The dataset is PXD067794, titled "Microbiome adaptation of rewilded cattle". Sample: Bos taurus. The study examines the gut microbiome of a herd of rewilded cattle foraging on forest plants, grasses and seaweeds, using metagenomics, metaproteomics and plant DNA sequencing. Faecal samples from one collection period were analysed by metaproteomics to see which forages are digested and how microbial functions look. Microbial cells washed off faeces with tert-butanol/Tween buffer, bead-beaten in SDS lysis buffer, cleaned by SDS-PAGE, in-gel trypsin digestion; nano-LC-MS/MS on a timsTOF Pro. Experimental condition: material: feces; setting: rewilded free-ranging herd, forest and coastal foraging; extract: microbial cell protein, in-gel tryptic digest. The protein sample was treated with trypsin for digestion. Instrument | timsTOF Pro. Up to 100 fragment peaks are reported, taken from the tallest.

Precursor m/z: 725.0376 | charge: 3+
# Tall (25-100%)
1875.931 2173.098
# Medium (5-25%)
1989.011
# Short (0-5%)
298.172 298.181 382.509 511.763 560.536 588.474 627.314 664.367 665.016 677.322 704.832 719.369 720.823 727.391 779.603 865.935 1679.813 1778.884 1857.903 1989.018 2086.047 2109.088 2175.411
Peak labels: y14 at 1679.813, y15 +V at 1778.884, y16 +P at 1875.931, y17 +L at 1989.018, y18 +P at 2086.047, b3 +SPL at 298.172, y16-18 at 1857.903, p-17^3+ at 719.369, p at 2173.098
Ranked matches:
- SPLPVFVYTRPVFSDM[Oxidation]SSK | 90%
Mods: oxidation on M16 | Mass error: -0.7 ppm | Matched intensity: 81% | Backbone bonds with an ion: 5 of 18 | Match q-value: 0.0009 | Protein: Hyaluronidase (LOC509761, F1MZM9) | Protein positions: 295-313 | Neutral mass: 2172.091 Da